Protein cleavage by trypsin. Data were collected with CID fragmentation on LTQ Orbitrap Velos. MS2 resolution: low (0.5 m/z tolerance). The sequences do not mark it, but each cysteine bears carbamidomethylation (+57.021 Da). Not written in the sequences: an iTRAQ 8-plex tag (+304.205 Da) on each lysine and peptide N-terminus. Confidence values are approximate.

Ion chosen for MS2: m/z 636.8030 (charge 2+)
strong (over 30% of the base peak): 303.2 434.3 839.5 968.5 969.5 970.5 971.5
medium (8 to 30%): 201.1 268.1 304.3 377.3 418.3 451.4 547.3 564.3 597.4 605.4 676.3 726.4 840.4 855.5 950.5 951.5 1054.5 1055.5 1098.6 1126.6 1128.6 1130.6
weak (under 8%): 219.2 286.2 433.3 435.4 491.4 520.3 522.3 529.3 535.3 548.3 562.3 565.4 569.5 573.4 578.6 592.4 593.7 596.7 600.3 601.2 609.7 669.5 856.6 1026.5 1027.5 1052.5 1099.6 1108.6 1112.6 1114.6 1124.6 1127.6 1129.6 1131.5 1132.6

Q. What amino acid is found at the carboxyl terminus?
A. Arginine, symbol R.

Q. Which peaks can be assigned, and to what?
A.
  303.2 y3 +GAR
  418.3 y4 +D
  547.3 y5 +E
  676.3 y6 +E
  839.5 y7 +Y
  434.3 b1 +E
  597.4 b2 +Y
  726.4 b3 +E
  855.5 b4 +E
  970.5 b5 +D
  1027.5 b6 +G
  1098.6 b7 +A
  286.2 y3-NH3
  529.3 y5-H2O
  569.5 a2
  435.4 b1 iso1
  548.3 y5 iso1
  840.4 y7 iso1
  856.6 b4 iso1
  971.5 b5 iso1
  1099.6 b7 iso1

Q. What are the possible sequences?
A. EYEEDGAR
Certainty: 99%
Other possibilities: -

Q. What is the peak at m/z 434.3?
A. The ion b1 accounts for m/z 434.3: the first residue (E), charge 1+.

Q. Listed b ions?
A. b1, b2, b3, b4, b5, b6 and b7.

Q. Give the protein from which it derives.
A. Alpha-centractin (Actr1a, P85515, Rattus norvegicus), residues 362 to 369.